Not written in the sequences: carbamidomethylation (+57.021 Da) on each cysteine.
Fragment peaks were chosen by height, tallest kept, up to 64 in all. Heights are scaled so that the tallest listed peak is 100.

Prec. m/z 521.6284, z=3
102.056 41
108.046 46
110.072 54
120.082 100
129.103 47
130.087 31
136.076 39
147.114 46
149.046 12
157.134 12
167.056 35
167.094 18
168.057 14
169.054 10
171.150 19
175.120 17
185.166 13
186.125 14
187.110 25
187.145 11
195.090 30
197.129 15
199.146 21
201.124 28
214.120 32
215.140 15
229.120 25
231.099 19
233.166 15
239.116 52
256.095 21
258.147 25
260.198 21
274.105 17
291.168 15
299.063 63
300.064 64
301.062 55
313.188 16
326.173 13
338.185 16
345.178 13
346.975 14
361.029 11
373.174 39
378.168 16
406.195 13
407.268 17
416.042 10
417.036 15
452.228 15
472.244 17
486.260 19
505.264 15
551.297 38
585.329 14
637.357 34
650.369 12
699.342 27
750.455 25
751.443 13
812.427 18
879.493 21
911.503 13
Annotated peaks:
102.06 → imm E
120.08 → imm F
129.10 → y1-H2O
130.09 → y1-NH3
147.11 → y1
201.12 → a2
229.12 → b2
256.10 → internal-DTG-H2O
258.15 → internal-TGV
260.20 → y2
274.11 → internal-DTG
373.17 → internal-DTGV
378.17 → internal-TEF
407.27 → y3
486.26 → b5
585.33 → b6
637.36 → y5
879.49 → y7
Call: IDTGVVVELTEFLK - very strong
Elemental formula: C72H119N15O23 | Calculated monoisotopic mass: 1561.8603 Da | Error: +1.9 ppm | Explained intensity: 35% | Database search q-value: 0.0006 | Protein: Dihydrolipoamide dehydrogenase-binding protein of pyruvate dehydrogenase complex (PDX1, Q5AKV6) | Location: 209-222 | Organism: Candida albicans | Neutral mass: 1561.863 Da | Stretches of unproven order: I1-D2, T3-V5, E8-L9, T10-E11

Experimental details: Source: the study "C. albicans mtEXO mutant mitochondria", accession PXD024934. The sample was obtained from Candida albicans. Sample conditions: material: isolated mitochondria; extract: FASP trypsin digest. Digestion of the proteins employed trypsin. Tandem mass spectra were obtained on LTQ Orbitrap Elite by means of HCD fragmentation.